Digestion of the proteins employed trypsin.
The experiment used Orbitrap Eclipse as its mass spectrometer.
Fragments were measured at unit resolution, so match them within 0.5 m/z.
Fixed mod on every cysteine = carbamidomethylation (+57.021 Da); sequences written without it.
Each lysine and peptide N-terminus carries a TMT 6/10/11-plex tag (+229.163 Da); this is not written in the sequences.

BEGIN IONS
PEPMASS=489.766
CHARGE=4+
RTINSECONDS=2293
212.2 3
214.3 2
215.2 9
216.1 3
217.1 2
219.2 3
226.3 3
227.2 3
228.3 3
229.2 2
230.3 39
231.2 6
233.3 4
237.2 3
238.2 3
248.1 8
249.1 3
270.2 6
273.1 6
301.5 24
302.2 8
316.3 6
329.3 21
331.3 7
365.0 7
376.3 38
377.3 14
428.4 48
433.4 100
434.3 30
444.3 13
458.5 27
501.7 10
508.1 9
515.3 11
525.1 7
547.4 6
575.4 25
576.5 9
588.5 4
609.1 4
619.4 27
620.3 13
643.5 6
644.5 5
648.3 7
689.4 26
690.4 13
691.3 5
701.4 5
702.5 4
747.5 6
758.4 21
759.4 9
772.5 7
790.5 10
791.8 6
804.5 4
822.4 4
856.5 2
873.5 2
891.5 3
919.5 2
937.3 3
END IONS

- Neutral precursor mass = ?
  The value is 1955.035 Da, the product of (m/z − 1.00728) and 4.

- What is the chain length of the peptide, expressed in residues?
  13 residues long.

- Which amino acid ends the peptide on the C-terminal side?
  K = lysine.

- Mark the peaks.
  y1+	376.3
y2+	433.4
y3+	619.4
y4+	747.5
y5+	804.5
y6+	891.5
b1+	329.3
b2+	428.4
b3+	575.4
b4+	689.4
b5+	790.5
b5-H2O+	772.5
y1+ isotope	377.3
y2+ isotope	434.3
b3+ isotope	576.5
y3+ isotope	620.3
b4+ isotope	690.4

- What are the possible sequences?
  {"VVFNTM(ox)QSGQWGK": "near certain"}